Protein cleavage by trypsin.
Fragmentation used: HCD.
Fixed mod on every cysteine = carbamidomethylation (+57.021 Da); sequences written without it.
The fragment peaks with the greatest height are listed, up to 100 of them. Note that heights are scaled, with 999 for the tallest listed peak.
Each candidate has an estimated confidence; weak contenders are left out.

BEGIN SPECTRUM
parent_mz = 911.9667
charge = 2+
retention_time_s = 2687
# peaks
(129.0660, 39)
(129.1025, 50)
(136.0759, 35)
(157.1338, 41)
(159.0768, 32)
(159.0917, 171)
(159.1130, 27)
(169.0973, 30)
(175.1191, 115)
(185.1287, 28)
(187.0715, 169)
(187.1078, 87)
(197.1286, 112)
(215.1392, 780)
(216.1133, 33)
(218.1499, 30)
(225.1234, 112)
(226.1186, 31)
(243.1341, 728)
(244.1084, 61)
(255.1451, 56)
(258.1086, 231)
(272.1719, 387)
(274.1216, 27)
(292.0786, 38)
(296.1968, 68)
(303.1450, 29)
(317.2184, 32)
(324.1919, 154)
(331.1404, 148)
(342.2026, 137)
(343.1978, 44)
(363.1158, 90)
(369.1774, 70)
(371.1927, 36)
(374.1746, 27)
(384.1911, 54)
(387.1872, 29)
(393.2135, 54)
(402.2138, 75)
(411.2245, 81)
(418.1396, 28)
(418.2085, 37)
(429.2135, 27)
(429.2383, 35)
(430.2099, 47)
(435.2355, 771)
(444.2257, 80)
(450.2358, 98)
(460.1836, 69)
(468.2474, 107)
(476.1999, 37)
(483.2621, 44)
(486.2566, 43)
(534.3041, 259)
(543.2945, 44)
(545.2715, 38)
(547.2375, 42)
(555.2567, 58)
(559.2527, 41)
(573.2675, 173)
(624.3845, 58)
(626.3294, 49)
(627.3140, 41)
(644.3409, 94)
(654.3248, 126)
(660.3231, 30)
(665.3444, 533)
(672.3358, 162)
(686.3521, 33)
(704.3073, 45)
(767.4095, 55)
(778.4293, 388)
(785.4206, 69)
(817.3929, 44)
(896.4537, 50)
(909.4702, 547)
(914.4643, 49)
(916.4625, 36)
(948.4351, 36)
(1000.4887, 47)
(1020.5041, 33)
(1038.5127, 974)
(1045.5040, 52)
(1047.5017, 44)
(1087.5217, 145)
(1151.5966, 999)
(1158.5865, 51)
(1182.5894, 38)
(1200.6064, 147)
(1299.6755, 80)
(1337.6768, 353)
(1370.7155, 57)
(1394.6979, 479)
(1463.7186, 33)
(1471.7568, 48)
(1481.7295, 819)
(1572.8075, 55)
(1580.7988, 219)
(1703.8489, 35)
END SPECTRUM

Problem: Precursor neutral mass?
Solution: 1821.919 Da, the result of (m/z minus 1.00728) times 2.

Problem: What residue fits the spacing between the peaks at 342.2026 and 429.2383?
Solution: The match is serine (S): gap 87.0357, residue mass 87.0320.

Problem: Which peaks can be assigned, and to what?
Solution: 136.0759 Y immonium | 159.0917 W immonium | 159.1130 int VS-CO | 169.0973 int VS-H2O | 175.1191 y1 | 187.1078 int VS | 215.1392 a2 | 216.1133 int GW-CO | 225.1234 b2-H2O | 243.1341 b2 | 244.1084 int GW | 255.1451 y2-NH3 | 272.1719 y2 | 324.1919 b3-H2O | 331.1404 int SGW | 342.2026 b3 | 374.1746 int LEM | 411.2245 b4-H2O | 418.2085 y3-NH3 | 429.2135 int WLE | 429.2383 b4 | 430.2099 int VSGW | 435.2355 y3 | 444.2257 int SGWL | 468.2474 b5-H2O | 486.2566 b5 | 534.3041 y4 | 644.3409 a6 | 654.3248 b6-H2O | 665.3444 y5 | 672.3358 b6 | 767.4095 b7-H2O | 778.4293 y6 | 785.4206 b7 | 896.4537 b8-H2O | 909.4702 y7 | 914.4643 b8 | 1020.5041 y8-H2O | 1038.5127 y8 | 1045.5040 b9 | 1151.5966 y9 | 1158.5865 b10 | 1337.6768 y10 | 1394.6979 y11 | 1463.7186 y12-H2O | 1481.7295 y12 | 1580.7988 y13

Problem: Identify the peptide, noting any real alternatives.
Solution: EIVSGWLEMLMVYPR, probability 99%

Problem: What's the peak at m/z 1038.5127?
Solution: Assignment for m/z 1038.5127: y8, i.e. the last 8 residues (EMLMVYPR), charge 1+.

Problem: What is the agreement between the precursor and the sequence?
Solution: The expected m/z is 911.9652, making the error +1.7 ppm.

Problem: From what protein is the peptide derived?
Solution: Myosin phosphatase Rho-interacting protein (MPRIP, Q6WCQ1), residues 136 to 150.

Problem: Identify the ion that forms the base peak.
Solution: Ion y9 is the peak at m/z 1151.5966: the last 9 residues (LEMLMVYPR), charge 1+.